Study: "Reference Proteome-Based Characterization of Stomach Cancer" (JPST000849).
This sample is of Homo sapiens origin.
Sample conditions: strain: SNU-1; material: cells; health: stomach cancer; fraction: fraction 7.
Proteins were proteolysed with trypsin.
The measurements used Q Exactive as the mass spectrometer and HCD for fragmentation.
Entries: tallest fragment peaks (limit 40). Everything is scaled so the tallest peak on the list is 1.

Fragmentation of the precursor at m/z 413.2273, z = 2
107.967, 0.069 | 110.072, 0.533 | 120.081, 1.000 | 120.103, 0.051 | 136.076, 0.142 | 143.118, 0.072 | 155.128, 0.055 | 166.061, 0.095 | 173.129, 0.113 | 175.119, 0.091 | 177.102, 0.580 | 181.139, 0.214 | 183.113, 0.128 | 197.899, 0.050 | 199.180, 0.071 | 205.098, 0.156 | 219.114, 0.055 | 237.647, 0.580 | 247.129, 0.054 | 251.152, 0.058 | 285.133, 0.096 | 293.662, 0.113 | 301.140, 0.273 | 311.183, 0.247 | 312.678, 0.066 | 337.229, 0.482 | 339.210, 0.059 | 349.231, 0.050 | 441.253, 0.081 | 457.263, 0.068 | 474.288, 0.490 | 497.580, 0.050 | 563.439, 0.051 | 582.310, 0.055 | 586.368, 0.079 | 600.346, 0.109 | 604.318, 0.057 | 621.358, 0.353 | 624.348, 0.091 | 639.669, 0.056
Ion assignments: 181.139 -> y1, 337.229 -> y3, 474.288 -> y4, 237.647 -> y4++, 621.358 -> y5, 311.183 -> y5++, 205.098 -> b2, 457.263 -> y4-NH3, 177.102 -> a2, 285.133 -> int(FH), 110.072 -> Imm-H, 120.081 -> Imm-F
ID: GFFHGVR(+6)
Assignment confidence: 95%
Modifications: a heavy SILAC label on R7
Theoretical neutral mass: 824.4389 Da
Error: +1.4 ppm
Backbone bonds with an ion: 4 of 6
Organism: Homo sapiens
Neutral mass: 824.440 Da
Order taken from the database: G1-F2, G5-V6